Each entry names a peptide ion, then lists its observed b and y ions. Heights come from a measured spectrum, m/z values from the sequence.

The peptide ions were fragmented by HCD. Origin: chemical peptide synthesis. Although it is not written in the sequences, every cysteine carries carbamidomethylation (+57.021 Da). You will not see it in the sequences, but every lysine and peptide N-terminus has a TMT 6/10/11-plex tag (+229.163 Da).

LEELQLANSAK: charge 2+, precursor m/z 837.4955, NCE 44
[343.2543,529] b1,
[376.2757,509] y1,
[447.3128,250] y2,
[472.2969,709] b2,
[534.3448,240] y3,
[601.3395,999] b3,
[648.3878,230] y4,
[714.4235,440] b4,
[719.4249,230] y5,
[832.5090,110] y6,
[842.4821,579] b5,
[955.5662,160] b6,
[960.5676,50] y7,
[1026.6033,90] b7,
[1073.6516,20] y8,
[1140.6462,50] b8,
[1331.7368,20] y10

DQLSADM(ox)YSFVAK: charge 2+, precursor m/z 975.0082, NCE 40
[345.1971,999] b1,
[376.2757,579] y1,
[447.3128,599] y2,
[473.2557,949] b2,
[546.3813,240] y3,
[586.3398,460] b3,
[673.3718,400] b4,
[693.4497,160] y4,
[744.4089,190] b5,
[780.4817,140] y5,
[859.4359,779] b6,
[1006.4713,30] b7

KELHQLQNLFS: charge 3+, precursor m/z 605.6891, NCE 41
[106.0499,10] y1,
[253.1183,80] y2,
[294.2177,10] b1²⁺,
[358.7390,150] b2²⁺,
[415.2810,220] b3²⁺,
[483.8105,999] b4²⁺,
[547.8398,859] b5²⁺,
[587.4281,20] b1,
[604.3818,310] b6²⁺,
[668.4111,170] b7²⁺,
[716.4707,60] b2,
[725.4326,140] b8²⁺,
[829.5547,60] b3,
[966.6136,40] b4,
[1094.6722,10] b5